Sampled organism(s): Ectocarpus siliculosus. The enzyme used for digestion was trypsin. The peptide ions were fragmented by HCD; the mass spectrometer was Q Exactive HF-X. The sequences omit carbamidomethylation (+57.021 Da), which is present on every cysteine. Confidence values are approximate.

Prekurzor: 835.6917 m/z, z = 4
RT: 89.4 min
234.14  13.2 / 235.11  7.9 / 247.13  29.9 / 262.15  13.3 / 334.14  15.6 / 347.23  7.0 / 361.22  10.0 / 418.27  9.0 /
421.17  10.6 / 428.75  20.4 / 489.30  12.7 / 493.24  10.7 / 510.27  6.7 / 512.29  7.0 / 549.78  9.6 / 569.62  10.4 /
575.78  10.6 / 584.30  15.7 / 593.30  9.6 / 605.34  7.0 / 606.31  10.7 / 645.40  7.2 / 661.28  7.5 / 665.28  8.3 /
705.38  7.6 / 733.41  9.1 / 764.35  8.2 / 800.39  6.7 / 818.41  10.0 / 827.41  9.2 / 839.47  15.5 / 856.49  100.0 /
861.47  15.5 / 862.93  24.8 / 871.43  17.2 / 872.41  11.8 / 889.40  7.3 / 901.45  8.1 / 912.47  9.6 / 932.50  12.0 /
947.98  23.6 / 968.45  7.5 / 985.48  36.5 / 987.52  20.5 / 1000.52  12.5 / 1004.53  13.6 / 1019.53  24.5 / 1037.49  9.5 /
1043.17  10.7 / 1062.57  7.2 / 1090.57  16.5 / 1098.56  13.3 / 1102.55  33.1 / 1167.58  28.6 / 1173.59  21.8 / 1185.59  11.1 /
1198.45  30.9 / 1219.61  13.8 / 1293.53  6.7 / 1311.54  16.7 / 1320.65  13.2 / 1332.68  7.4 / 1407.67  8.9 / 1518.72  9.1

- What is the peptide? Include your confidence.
  ALRPSNFDVKPDDPTAVALLEASAQQMLVSR - firm

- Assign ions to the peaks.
  - 862.93: b16++
- 1019.53: y9
- 947.98: b18++
- 1090.57: y10
- 861.47: y7
- 1219.61: y11
- 1004.53: b19++
- 262.15: y2
- 1000.52: b9
- 932.50: y8
- 818.41: b15-H2O++
- 361.22: y3
- 912.47: b17++
- 827.41: b15++
- 733.41: y6
- 901.45: b8
- 605.34: y5
- 510.27: y9++

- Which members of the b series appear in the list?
  b8, b9, b15, b16, b17, b18 and b19.